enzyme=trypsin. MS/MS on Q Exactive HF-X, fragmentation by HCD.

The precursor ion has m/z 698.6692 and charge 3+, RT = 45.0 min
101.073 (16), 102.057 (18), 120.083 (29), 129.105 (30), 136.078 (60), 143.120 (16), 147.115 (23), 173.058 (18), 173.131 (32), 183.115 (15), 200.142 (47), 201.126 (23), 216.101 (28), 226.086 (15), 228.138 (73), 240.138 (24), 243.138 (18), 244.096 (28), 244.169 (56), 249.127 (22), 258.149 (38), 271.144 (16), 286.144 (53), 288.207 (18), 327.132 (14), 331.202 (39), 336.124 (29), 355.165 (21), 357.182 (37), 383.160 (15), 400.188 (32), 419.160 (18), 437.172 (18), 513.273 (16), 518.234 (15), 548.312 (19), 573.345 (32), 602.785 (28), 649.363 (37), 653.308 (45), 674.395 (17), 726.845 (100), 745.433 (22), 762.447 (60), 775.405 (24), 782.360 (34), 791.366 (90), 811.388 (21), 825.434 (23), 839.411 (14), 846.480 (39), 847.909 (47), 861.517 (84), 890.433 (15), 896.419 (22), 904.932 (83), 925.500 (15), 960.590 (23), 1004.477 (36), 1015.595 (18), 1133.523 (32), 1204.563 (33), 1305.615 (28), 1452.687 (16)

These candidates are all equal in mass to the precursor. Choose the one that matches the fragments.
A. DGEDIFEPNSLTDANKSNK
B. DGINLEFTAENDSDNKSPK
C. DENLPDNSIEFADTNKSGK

B fits best. b and y ions matched to peaks: 3 for A, 21 for B and 1 for C.

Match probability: 0.99
Peak assignments: 147.115 (y1 +K); 244.169 (y2 +P); 331.202 (y3 +S); 573.345 (y5 +NK); 775.405 (y7 +SD); 1004.477 (y9 +ND); 1133.523 (y10 +E); 602.785 (y11(2+) +A); 1305.615 (y12 +T); 653.308 (y12(2+)); 1452.687 (y13 +F); 726.845 (y13(2+)); 791.366 (y14(2+) +E); 847.909 (y15(2+) +L); 904.932 (y16(2+) +N); 173.058 (b2 +DG); 286.144 (b3 +I); 400.188 (b4 +N); 513.273 (b5 +L); 890.433 (b8 +EFT); 1204.563 (b11 +AEN); 129.105 (y1-H2O); 782.360 (y14-H2O(2+)); 896.419 (y16-NH3(2+)); 383.160 (b4-NH3); 258.149 (a3); 200.142 (IN-CO internal); 216.101 (EN-CO internal); 226.086 (EN-H2O internal); 228.138 (IN internal); 243.138 (LE internal); 244.096 (EN internal); 249.127 (FT internal); 357.182 (NLE internal); 102.057 (Imm-E); 120.083 (Imm-F)
Likely interfering peptide: YGDTVVLTASVGSK, charge 2, m/z 698.88; its peaks: 336.124 (b3); 437.172 (b4); 548.312 (y6); 649.363 (y7); 762.447 (y8); 861.517 (y9); 960.590 (y10)